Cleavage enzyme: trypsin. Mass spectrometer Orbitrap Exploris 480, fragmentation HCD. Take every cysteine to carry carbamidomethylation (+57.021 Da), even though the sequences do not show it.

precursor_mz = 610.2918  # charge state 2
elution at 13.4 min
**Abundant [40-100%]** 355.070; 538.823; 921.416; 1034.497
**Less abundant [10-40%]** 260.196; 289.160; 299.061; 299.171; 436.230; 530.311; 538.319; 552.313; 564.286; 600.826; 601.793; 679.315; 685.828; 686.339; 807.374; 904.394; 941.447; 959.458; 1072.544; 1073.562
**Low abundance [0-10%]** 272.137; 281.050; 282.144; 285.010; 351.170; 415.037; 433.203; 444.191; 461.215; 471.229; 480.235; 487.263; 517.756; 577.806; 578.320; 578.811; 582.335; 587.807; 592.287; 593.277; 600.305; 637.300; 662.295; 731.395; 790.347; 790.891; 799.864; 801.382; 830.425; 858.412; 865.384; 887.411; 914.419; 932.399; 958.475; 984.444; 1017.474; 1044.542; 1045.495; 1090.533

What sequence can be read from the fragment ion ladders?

The precursor appears at m/z 610.2918 with charge 2+; its neutral mass is 1218.569 Da.

y fragments, read from the C-terminus, starting with one water and one proton (19.018):
y2 289.160: +270.142 = possibly N + R (order not shown)
y3 436.230: +147.070 = F
y4 564.286: +128.056 = Q
y5 679.315: +115.029 = D
y6 807.374: +128.059 = Q
y7 921.416: +114.042 = N
y8 1034.497: +113.081 = L/I
Delta (MH+ - last y): 185.08 = possibly A + N, or G + Q (order not shown)

So far the sequence reads [gap 185.08]LNQDQF[gap 270.142], with masses in place of the unread parts. Leu and Ile weigh the same, so both are written L.

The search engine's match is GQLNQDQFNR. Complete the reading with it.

The gap of 185.08 is GQ, calculated 185.080.
The gap of 270.142 is NR, calculated 270.144.
Total: 1218.574 Da calculated, 1218.569 Da from the precursor.

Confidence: very strong
Assigned peaks: 921.416: y7; 1034.497: y8; 807.374: y6; 679.315: y5; 564.286: y4; 289.160: y2; 299.171: b3; 436.230: y3; 904.394: y7-NH3; 517.756: y8^2; 790.347: y6-NH3; 1017.474: y8-NH3; 662.295: y5-NH3; 272.137: y2-NH3; 461.215: y7^2; 282.144: b3-NH3